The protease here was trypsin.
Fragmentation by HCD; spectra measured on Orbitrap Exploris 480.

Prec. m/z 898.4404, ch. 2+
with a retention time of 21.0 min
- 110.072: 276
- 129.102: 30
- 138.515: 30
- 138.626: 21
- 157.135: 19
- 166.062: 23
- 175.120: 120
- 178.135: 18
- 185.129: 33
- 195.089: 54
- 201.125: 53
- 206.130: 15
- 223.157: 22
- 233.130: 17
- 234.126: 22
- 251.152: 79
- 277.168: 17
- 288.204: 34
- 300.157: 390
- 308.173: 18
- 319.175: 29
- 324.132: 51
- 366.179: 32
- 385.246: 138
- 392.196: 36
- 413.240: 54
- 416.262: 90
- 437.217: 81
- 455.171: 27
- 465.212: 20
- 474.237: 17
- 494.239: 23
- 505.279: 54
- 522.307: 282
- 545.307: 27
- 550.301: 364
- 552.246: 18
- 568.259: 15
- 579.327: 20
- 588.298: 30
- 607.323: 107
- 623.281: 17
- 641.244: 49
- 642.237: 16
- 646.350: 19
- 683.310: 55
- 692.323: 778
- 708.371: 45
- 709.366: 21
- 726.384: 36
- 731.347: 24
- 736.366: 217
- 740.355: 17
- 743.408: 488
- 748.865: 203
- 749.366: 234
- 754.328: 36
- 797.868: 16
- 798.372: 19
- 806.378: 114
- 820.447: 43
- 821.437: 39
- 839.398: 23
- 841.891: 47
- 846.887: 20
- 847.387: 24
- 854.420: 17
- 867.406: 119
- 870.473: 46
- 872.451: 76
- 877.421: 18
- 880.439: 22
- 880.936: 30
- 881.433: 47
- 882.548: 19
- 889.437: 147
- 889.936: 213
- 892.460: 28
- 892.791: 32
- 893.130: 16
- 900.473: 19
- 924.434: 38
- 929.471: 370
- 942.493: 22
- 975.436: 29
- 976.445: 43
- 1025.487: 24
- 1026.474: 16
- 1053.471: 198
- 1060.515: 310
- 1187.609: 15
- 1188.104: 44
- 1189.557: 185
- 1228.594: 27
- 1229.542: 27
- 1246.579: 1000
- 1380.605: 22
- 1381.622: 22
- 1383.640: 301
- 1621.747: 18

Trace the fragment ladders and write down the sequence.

The 2+ precursor at m/z 898.4404 corresponds to a neutral mass of 1794.866 Da.

y series | from C-terminus | start H2O + H+ (19.018):
y1 175.120: +156.102 = R
y2 288.204: +113.084 = L/I
y3 416.262: +128.058 = Q
y4 545.307: +129.045 = E
y5 646.350: +101.043 = T
y6 743.408: +97.058 = P
y7 872.451: +129.043 = E
y8 929.471: +57.020 = G
y9 1060.515: +131.044 = M
y10 1189.557: +129.042 = E
y11 1246.579: +57.022 = G
y12 1383.640: +137.061 = H
Interval from the last y ion to the full peptide (MH+): 412.23 = a gap, not read here

For the b series, read from the N-terminus and start from a proton (1.007):
b2 185.129: +184.122 = a gap (could be A + L/I, in either order)
b3 300.157: +115.028 = D
b4 413.240: +113.083 = L/I
b5 550.301: +137.061 = H
b6 607.323: +57.022 = G
b7 736.366: +129.043 = E
b8 867.406: +131.040 = M
b9 924.434: +57.028 = G
b10 1053.471: +129.037 = E
b? 1380.605: +327.134 = a gap, not read here
b? 1621.747: +241.142 = a gap (could be L/I + Q, in either order)
Going from the last b ion to the whole peptide (MH+ minus water): 156.12 = R

That gives <gap 184.122>DLHGEMGEPTEQLR; these steps do not settle the rest. Leu and Ile weigh the same, so both are written L.

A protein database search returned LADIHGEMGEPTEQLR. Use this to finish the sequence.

Gap 184.122 -> LA (184.121)
The whole peptide comes to 1794.857 Da, against 1794.866 measured.

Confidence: high
Ion assignments: 1246.579 -> y11 | 692.323 -> y12 2+ | 743.408 -> y6 | 300.157 -> b3 | 929.471 -> y8 | 550.301 -> b5 | 1060.515 -> y9 | 1383.640 -> y12 | 522.307 -> a5 | 110.072 -> imm. H | 749.366 -> y13 2+ isotope | 736.366 -> b7 | 889.936 -> p-H2O 2+ isotope | 748.865 -> y13 2+ | 1053.471 -> b10 | 1189.557 -> y10 | 889.437 -> p-H2O 2+ | 385.246 -> a4 | 175.120 -> y1 | 867.406 -> b8 | 806.378 -> y14 2+ | 607.323 -> b6 | 416.262 -> y3 | 437.217 -> internal ADIH | 251.152 -> internal IH | 872.451 -> y7 | 195.089 -> internal HG | 413.240 -> b4 | 324.132 -> internal HGE | 841.891 -> y15 2+ | 708.371 -> a7 | 924.434 -> b9 | 726.384 -> y6-NH3 | 288.204 -> y2 | 185.129 -> b2 | 366.179 -> internal DIH | 1229.542 -> y11-NH3 | 455.171 -> internal HGEM | 545.307 -> y4 | 1380.605 -> b13 | 223.157 -> internal IH-CO | 579.327 -> a6 | 798.372 -> y14-NH3 2+ isotope | 646.350 -> y5 | 157.135 -> a2 | 308.173 -> internal IHG | 1621.747 -> b15 | 740.355 -> y13-NH3 2+ | 797.868 -> y14-NH3 2+